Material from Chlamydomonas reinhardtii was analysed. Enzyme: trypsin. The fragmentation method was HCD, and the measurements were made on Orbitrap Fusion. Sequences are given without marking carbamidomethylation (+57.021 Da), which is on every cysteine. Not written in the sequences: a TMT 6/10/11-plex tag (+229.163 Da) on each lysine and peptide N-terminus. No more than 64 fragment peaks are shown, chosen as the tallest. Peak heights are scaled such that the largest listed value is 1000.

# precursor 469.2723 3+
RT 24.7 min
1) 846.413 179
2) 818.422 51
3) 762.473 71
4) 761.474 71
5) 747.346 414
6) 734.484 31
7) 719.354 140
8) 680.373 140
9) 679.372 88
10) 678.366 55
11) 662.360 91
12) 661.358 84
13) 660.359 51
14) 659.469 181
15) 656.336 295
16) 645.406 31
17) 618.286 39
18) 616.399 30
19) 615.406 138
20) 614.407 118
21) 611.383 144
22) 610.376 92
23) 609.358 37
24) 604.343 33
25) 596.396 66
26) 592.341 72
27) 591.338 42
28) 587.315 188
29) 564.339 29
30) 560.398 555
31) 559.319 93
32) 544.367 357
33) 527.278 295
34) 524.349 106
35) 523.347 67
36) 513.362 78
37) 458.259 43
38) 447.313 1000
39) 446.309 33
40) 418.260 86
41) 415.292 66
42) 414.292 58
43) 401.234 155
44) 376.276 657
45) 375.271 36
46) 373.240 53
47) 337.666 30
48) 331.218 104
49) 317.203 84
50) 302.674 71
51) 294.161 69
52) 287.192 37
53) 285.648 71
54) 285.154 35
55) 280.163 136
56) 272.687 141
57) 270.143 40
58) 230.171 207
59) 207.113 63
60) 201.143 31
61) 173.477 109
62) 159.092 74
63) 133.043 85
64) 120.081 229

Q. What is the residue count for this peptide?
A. 8 residues long.

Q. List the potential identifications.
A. GNWCVLAK
Estimated probability: 0.99

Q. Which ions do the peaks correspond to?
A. C(cam) immonium = 133.043, W immonium = 159.092, whole tag = 230.171, b1 = 287.192, a2 = 373.240, y1 = 376.276, b2 = 401.234, y2 = 447.313, a3 = 559.319, y3 = 560.398, b3 = 587.315, y4 = 659.469, a4 = 719.354, b4 = 747.346, a5 = 818.422, b5 = 846.413